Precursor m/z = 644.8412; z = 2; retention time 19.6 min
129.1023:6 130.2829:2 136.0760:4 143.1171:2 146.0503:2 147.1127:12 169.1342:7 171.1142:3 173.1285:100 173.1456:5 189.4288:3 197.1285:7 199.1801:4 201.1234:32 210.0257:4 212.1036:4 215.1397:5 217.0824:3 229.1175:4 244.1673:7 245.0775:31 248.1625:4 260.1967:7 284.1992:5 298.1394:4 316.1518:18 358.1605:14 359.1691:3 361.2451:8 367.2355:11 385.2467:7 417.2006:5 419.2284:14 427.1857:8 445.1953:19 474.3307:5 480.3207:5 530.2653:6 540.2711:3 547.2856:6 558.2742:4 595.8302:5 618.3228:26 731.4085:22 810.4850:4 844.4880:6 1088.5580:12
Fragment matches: y1 147.1127, y2 248.1625, y4 419.2284, y5 547.2856, y6 618.3228, y7 731.4085, y8 844.4880, y10 1088.5580, b2 201.1234, b3 316.1518, b4 445.1953, b5 558.2742, y1-H2O 129.1023, y5-NH3 530.2653, b3-H2O 298.1394, b4-H2O 427.1857, b5-H2O 540.2711, a2 173.1285, a4 417.2006, int. DE-CO 217.0824, int. ID 229.1175, int. DE 245.0775, int. IDE 358.1605
Sequence: SIDEIIAQGNTK, high, 99%
Formula: C54H93N15O21
Theoretical neutral mass: 1287.6670 Da
Cleavages seen: 9 of 11
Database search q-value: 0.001
Protein: Large ribosomal subunit protein P2 (rplp2.L, Q0IHG1)
Residues: 50-61
Protein's organism: Xenopus laevis
Order not shown by the fragments: S1-I2, G9-N10

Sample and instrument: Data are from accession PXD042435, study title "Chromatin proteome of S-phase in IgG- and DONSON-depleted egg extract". Biological source: Xenopus laevis. Conditions of this sample: material: egg extract replicating chromatin; fraction: band 10. Proteins were proteolysed with trypsin. For these measurements the instrument was Orbitrap Fusion Lumos.